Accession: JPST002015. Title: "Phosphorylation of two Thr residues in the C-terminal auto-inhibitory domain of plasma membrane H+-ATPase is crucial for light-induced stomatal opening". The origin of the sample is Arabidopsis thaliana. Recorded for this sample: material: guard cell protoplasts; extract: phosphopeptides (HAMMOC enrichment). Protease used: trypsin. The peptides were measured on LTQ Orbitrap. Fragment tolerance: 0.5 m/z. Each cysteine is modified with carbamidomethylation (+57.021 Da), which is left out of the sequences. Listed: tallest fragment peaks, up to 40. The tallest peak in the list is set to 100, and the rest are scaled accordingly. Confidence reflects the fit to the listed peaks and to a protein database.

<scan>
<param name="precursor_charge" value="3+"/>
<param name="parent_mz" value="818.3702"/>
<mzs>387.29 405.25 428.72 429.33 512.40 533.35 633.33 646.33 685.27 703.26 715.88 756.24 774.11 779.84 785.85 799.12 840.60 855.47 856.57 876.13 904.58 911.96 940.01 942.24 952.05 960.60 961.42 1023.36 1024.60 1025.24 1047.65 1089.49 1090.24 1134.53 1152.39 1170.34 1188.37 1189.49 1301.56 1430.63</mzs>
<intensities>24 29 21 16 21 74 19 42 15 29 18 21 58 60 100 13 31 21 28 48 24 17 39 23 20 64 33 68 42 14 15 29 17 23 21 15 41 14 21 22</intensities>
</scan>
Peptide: ETESQQAGEDLLES(ph)PLLQEEK
Match confidence: 0.99
Formula: C99H162N25O45P
Calculated mass: 2452.0894 Da
Neutral mass: 2452.089 Da
Stretches of unproven order: E1-E3, S4-Q5, G8-L11, P15-L16, E20-K21
Peak assignments:
ion	m/z
y3	405.25
y7++	428.72
y8++	512.40
y4	533.35
y10++	633.33
y5	646.33
b6-H2O	685.27
b6	703.26
b13++	715.88
b7-H2O	756.24
b7	774.11
prec-H3PO4+++	785.85
b15-H3PO4++ or b14++	799.12
y14++	840.60
b16-H3PO4++	855.47
y7	856.57
y15++	876.13
b16++	904.58
b17-H3PO4++	911.96
y16++	940.01
b9-H2O	942.24
b17-H2O++	952.05
b9 or b17++	960.60
y8	1023.36
b18++	1025.24
y18++	1047.65
b19++	1089.49
y9-H2O	1134.53
y9	1152.39
b11	1188.37
b11 M+1	1189.49
b12	1301.56
b13	1430.63